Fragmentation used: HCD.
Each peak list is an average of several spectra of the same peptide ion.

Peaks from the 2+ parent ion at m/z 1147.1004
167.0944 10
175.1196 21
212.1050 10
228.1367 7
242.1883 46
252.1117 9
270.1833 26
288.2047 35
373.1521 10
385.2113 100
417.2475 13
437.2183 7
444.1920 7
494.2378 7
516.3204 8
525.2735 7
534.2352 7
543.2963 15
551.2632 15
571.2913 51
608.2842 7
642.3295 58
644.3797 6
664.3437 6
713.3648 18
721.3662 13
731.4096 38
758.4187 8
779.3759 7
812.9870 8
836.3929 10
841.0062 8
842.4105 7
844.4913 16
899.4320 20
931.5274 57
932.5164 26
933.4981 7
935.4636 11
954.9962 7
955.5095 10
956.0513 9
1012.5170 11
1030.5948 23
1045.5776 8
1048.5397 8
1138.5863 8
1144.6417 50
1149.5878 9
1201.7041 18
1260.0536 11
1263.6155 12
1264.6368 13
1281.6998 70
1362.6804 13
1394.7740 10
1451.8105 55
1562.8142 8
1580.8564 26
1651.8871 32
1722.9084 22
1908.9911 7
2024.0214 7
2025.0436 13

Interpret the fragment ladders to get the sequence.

The precursor sits at m/z 1147.1004 with charge 2+, so the neutral mass is 2292.186 Da.

y series, read from the C-terminus, beginning at water plus a proton (19.018):
y1 175.1196: +156.1018 = R
y2 288.2047: +113.0851 = L/I
y3 417.2475: +129.0428 = E
y4 516.3204: +99.0729 = V
y5 644.3797: +128.0593 = Q
y6 731.4096: +87.0299 = S
y7 844.4913: +113.0817 = L/I
y8 931.5274: +87.0361 = S
y9 1030.5948: +99.0674 = V
y10 1144.6417: +114.0469 = N
y11 1281.6998: +137.0581 = H
y12 1394.7740: +113.0742 = L/I
y13 1451.8105: +57.0365 = G
y14 1580.8564: +129.0459 = E
y15 1651.8871: +71.0307 = A
y16 1722.9084: +71.0213 = A
y17 1908.9911: +186.0827 = W
y18 2024.0214: +115.0303 = D
Last y -> MH+ (whole peptide): 269.17 = a mass that would fit L/I + R

Series: b; read from: N-terminus; start: a proton (1.007):
b2 270.1833: +269.1760 = a mass that would fit L/I + R
b3 385.2113: +115.0280 = D
b4 571.2913: +186.0800 = W
b5 642.3295: +71.0382 = A
b6 713.3648: +71.0353 = A
b7 842.4105: +129.0457 = E
b8 899.4320: +57.0215 = G
b9 1012.5170: +113.0850 = L/I
b10 1149.5878: +137.0708 = H
b11 1263.6155: +114.0277 = N
b12 1362.6804: +99.0649 = V
b14 1562.8142: +200.1338 = a mass that would fit L/I + S, or T + V

Reading, N- to C-terminus: <gap 269.1760>DWAAEGLHNVSLSQVELR (unresolved stretches are given as masses). Any L could be I.

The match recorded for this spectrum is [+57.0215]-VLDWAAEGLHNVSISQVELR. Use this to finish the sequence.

The gap of 269.1760 is [+57.0215]-VL, calculated 269.174.
Whole peptide: calculated 2292.186 Da, measured 2292.186.

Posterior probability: 99%
Peak annotations:
175.1196	y1
228.1367	int QV
242.1883	a2
252.1117	int HN
270.1833	b2
288.2047	y2
373.1521	int DWA
385.2113	b3
417.2475	y3
437.2183	int EGLH
444.1920	int DWAA
516.3204	y4
543.2963	a4
571.2913	b4
642.3295	b5
644.3797	y5
713.3648	b6
731.4096	y6
842.4105	b7
844.4913	y7
899.4320	b8
931.5274	y8
932.5164	y8 iso1
954.9962	y17^2
955.5095	y17^2 iso1
1012.5170	b9
1030.5948	y9
1138.5863	prec-NH3^2
1144.6417	y10
1149.5878	b10
1263.6155	b11
1264.6368	b11 iso1
1281.6998	y11
1362.6804	b12
1394.7740	y12
1451.8105	y13
1562.8142	b14
1580.8564	y14
1651.8871	y15
1722.9084	y16
1908.9911	y17
2024.0214	y18
2025.0436	y18 iso1